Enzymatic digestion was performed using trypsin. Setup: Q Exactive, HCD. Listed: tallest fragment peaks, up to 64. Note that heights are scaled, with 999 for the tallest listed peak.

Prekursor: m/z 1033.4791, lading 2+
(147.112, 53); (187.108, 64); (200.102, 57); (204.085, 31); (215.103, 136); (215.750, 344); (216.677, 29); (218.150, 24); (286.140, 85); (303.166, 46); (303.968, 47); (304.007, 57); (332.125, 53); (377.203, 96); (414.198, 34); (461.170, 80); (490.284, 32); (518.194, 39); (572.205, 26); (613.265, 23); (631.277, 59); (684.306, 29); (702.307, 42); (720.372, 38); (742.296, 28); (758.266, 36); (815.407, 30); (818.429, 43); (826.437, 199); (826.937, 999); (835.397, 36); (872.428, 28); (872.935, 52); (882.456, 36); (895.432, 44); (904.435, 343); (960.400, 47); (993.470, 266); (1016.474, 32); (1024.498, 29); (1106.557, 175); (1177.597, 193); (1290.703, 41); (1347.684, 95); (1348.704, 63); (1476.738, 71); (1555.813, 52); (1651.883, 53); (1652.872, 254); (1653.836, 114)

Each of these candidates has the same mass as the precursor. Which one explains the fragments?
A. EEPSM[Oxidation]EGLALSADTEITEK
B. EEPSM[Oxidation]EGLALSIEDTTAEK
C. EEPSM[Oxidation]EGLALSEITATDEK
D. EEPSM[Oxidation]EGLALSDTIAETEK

Candidate A: EEPSM[Oxidation]EGLALSADTEITEK.

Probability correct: 99%
What each peak is:
147.112  y1
332.125  PSM[Oxidation] internal
377.203  y3
461.170  EPSM[Oxidation] internal
490.284  y4
518.194  PSM[Oxidation]EG internal
572.205  b5-H2O
631.277  PSM[Oxidation]EGL internal
720.372  y6
758.266  b7-H2O
835.397  y7
872.428  y17-CH4SO(2+)
872.935  y17-CH4SO(2+) iso1
895.432  y17-H2O(2+)
904.435  y17(2+)
960.400  b9
993.470  y9
1106.557  y10
1177.597  y11
1290.703  y12
1347.684  y13
1476.738  y14